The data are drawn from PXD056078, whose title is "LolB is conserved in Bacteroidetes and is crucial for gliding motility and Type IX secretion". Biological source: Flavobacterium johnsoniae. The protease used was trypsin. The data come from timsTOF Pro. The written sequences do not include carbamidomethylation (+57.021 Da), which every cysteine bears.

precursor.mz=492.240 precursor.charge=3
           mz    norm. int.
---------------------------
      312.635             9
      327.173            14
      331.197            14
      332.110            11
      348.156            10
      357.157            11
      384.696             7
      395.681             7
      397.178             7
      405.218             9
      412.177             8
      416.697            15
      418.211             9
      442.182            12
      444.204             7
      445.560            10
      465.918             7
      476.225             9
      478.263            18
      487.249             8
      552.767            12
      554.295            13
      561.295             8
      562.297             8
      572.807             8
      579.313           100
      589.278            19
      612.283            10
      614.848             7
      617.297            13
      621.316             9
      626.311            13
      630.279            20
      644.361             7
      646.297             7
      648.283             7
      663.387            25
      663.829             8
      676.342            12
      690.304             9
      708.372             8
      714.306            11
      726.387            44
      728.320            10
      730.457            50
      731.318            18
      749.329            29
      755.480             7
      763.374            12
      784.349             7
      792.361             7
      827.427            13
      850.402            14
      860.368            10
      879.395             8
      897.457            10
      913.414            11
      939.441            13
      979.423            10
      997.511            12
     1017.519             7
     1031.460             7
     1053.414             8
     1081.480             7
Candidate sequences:
- SEDKTSTFTFSPK: 0.99
PTMs: none | Formula: C65H99N15O24 | Calculated monoisotopic mass: 1473.6987 Da | Matched intensity: 34% | Bond coverage: 6 of 12 | Source protein: Outer membrane protein beta-barrel domain-containing protein (SAMN05444388_101417, O30488) | Location: 41-53 | Species: Flavobacterium johnsoniae
Fragment annotation: 331.20 (y3 +SPK) | 478.26 (y4 +F) | 579.31 (y5 +T) | 726.39 (y6 +F) | 827.43 (y7 +T) | 332.11 (b3 +SED) | 648.28 (b6 +KTS) | 749.33 (b7 +T) | 708.37 (y6-H2O) | 405.22 (y7-H2O²⁺) | 630.28 (b6-H2O) | 731.32 (b7-H2O)